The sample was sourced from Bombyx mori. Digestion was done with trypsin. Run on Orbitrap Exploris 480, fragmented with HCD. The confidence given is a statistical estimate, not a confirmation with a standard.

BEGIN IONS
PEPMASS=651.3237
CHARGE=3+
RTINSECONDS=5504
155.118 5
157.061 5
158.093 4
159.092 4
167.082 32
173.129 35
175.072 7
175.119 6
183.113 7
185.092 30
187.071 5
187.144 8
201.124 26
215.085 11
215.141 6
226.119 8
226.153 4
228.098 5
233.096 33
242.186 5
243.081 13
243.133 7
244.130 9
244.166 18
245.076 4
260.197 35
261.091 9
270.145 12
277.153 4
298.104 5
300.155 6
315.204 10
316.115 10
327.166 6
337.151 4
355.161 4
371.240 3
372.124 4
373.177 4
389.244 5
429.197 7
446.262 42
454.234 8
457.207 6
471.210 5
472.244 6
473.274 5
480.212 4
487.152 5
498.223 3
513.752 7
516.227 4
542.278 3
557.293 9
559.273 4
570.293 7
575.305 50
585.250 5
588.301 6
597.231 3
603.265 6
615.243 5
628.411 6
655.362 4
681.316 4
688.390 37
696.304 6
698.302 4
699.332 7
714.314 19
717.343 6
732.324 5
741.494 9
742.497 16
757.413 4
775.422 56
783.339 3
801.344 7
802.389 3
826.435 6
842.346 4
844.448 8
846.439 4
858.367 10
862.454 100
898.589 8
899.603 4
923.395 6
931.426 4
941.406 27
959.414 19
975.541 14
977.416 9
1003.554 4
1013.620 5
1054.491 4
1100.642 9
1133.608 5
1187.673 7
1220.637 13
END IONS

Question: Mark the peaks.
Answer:
260.197 → y2 +LK
389.244 → y3 +E
446.262 → y4 +G
575.305 → y5 +E
688.390 → y6 +L
775.422 → y7 +S
862.454 → y8 +S
975.541 → y9 +L
1133.608 → y11 +GT
1220.637 → y12 +S
846.439 → y16++
261.091 → b2 +EM
732.324 → b6
242.186 → y2-H2O
557.293 → y5-H2O
757.413 → y7-H2O
844.448 → y8-H2O
243.081 → b2-H2O
372.124 → b3-H2O
487.152 → b4-H2O
615.243 → b5-H2O
714.314 → b6-H2O
801.344 → b7-H2O
858.367 → b8-H2O
959.414 → b9-H2O
480.212 → b9-H2O++
233.096 → a2
157.061 → internal SS-H2O
173.129 → internal LS-CO
175.072 → internal SS
183.113 → internal LS-H2O
187.071 → internal EG
187.144 → internal TL-CO
201.124 → internal LS
215.141 → internal TL
243.133 → internal LE
244.130 → internal DK
245.076 → internal ED
298.104 → internal EGE-H2O
300.155 → internal LEG
315.204 → internal KVS
316.115 → internal EGE
429.197 → internal LEGE
472.244 → internal EDKV

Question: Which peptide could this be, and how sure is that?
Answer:
1. EMEDKVSGTLSSLEGELK, very strong

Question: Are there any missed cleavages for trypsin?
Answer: 1 missed, following K5.

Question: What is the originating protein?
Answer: arginine kinase (AK, K4PWX1), residues 176 to 193; the same sequence is also encoded elsewhere (other genes: 1).

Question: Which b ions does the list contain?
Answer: b2 and b6.

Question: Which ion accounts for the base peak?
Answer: The peak at m/z 862.454 is the ion y8, which here means the last 8 residues (SSLEGELK), charge 1+.